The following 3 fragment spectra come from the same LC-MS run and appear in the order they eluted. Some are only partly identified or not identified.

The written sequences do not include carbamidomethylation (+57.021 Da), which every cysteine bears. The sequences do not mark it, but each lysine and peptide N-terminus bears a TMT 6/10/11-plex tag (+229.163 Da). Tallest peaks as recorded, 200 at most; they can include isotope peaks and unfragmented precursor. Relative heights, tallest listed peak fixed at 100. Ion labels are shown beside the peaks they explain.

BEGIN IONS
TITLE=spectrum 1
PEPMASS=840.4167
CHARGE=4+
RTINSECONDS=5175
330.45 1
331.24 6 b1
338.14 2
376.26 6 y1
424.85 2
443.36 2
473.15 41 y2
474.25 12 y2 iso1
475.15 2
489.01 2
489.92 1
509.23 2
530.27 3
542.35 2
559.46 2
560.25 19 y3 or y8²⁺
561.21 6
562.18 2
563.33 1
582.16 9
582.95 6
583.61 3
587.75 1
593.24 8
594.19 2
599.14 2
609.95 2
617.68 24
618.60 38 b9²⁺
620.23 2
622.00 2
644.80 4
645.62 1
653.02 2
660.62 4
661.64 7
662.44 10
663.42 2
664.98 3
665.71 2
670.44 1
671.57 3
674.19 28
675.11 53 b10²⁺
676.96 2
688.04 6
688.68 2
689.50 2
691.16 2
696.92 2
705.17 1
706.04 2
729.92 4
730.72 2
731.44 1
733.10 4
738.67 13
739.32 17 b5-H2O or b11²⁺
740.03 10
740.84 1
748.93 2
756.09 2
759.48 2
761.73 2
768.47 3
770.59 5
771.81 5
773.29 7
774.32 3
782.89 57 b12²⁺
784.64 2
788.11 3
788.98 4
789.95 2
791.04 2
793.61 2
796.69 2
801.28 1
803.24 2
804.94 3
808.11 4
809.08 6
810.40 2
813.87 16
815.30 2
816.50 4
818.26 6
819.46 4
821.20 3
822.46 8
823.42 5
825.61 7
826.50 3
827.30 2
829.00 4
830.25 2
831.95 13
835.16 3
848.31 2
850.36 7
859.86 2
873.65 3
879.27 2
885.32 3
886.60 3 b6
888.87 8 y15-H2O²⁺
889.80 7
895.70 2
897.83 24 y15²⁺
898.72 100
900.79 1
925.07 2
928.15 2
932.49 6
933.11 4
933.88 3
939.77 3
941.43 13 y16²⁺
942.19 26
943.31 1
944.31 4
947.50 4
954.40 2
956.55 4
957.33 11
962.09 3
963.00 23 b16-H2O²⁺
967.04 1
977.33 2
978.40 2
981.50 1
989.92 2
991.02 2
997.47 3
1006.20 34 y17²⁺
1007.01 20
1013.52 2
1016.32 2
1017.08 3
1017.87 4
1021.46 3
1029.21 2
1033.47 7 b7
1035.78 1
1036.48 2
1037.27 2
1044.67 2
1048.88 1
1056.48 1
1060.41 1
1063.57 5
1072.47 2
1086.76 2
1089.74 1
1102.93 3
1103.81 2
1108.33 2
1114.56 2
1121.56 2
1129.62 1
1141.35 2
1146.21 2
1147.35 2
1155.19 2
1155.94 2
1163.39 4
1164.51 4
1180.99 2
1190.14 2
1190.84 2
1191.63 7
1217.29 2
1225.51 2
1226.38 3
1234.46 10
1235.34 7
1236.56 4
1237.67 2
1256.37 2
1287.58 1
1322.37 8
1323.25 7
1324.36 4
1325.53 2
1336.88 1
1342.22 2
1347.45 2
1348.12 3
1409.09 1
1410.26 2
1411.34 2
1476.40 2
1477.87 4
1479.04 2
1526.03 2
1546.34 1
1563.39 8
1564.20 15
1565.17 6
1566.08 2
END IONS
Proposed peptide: TPQ[Deamidated]SLEM[Oxidation]MAIESPPPSEPAAAECQSPK
Chance of being right: 35%
Also possible: TPQ[Deamidated]SLEMM[Oxidation]AIESPPPSEPAAAECQSPK, probability 25%; TPQSLEMM[Oxidation]AIESPPPSEPAAAECQSPK with an M+1 precursor, probability 25%

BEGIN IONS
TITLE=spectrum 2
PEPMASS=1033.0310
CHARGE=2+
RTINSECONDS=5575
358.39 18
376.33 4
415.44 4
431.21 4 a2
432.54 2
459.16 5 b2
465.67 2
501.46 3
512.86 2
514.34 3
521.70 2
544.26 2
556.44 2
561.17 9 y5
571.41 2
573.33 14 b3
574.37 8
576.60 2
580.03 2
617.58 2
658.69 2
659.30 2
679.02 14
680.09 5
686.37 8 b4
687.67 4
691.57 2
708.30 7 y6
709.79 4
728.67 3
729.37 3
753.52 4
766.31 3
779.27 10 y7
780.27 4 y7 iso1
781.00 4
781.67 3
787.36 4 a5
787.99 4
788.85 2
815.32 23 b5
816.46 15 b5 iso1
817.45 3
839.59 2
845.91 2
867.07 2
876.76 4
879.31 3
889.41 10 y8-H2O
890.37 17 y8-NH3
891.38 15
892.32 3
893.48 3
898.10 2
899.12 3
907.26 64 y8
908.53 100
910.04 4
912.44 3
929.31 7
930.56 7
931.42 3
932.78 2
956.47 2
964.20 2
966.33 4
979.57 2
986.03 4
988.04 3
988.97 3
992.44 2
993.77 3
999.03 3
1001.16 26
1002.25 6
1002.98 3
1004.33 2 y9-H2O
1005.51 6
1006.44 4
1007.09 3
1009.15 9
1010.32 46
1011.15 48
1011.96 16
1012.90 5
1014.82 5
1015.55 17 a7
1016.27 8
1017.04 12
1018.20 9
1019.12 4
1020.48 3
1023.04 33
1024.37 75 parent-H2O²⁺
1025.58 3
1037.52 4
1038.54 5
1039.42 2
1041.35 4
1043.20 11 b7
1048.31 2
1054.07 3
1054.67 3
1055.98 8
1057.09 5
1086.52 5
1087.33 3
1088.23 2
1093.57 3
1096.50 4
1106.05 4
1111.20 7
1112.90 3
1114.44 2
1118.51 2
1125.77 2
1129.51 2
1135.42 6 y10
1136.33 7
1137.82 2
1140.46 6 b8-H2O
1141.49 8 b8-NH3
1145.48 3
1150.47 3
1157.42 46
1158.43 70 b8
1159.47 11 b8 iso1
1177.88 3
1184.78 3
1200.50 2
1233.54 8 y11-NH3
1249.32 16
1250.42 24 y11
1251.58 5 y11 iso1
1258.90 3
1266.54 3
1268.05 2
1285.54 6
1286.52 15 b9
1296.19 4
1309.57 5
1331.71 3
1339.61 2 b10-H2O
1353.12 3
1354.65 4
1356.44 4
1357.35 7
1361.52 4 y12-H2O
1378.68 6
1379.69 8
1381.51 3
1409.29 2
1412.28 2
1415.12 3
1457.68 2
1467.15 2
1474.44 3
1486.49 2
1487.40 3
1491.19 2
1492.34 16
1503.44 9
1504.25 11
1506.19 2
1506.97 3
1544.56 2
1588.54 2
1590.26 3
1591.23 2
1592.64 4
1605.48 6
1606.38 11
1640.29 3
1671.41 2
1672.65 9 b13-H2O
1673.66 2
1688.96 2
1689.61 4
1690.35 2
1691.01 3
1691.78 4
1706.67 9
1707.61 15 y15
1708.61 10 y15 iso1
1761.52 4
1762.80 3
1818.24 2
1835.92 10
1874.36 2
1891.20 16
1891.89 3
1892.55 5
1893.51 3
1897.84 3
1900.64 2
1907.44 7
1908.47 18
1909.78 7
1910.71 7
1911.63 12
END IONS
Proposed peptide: QTNLEN[Deamidated]LDQAFSVAER
Chance of being right: 40%
Also possible: QTNLENLDQ[Deamidated]AFSVAER, probability 30%; QTNLENLDQAFSVAER with an M+1 precursor, probability 10%

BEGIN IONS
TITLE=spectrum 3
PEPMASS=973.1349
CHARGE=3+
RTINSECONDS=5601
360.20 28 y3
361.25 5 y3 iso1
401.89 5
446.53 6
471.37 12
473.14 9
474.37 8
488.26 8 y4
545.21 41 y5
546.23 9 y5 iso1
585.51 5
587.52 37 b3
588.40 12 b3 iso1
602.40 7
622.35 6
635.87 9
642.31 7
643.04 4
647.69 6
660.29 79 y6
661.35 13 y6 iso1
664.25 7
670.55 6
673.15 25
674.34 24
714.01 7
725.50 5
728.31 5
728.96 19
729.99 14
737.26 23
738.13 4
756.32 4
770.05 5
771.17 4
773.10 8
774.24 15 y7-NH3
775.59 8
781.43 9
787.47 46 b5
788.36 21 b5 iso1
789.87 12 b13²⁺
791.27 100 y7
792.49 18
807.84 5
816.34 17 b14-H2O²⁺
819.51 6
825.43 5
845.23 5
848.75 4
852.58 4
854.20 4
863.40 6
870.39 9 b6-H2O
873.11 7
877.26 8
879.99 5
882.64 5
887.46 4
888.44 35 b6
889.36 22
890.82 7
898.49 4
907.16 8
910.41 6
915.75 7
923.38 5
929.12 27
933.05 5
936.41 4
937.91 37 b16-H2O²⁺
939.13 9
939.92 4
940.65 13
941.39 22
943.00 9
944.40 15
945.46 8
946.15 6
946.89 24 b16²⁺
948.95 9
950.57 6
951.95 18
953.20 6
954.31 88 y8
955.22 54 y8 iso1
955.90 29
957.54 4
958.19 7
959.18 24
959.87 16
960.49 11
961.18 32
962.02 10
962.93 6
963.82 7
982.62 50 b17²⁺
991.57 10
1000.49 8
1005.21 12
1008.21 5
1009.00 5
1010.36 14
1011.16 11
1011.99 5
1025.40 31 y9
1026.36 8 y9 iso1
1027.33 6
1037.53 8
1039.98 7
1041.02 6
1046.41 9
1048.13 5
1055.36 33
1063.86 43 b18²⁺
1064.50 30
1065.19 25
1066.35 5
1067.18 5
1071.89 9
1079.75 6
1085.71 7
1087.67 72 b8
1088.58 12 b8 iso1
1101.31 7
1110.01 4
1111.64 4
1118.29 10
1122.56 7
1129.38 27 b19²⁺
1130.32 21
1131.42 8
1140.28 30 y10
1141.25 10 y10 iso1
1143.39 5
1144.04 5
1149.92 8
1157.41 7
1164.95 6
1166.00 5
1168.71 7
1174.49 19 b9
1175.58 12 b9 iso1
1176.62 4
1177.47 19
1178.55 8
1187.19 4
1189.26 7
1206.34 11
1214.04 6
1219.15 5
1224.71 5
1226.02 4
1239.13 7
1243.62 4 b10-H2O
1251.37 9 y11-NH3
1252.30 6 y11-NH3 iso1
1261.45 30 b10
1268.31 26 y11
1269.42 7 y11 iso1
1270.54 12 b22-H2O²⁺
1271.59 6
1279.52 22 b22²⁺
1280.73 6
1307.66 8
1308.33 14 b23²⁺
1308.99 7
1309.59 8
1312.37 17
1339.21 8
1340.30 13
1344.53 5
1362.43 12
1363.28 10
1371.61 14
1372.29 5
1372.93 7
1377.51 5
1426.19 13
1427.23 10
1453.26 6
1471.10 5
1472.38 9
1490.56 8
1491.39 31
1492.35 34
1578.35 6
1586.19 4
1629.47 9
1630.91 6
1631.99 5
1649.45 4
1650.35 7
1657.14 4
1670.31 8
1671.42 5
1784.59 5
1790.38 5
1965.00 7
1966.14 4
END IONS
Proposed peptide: PFISITAQSSTESAQDAYMDGQGQR
Chance of being right: 98%
Theoretical neutral mass: 2916.3763 Da | Matched intensity: 44%

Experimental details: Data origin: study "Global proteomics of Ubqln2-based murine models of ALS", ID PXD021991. The study covers Homo sapiens and Mus musculus. The sample: material: hippocampus; tmt channels: Ubqln2 knockout and wild type littermates mixed; method: TMT10-plex SPS-MS3, Orbitrap Fusion; fraction: 1. Proteins were digested with trypsin. Fragmentation used: CID. Fragment masses are of low resolution, good to about 0.5 m/z.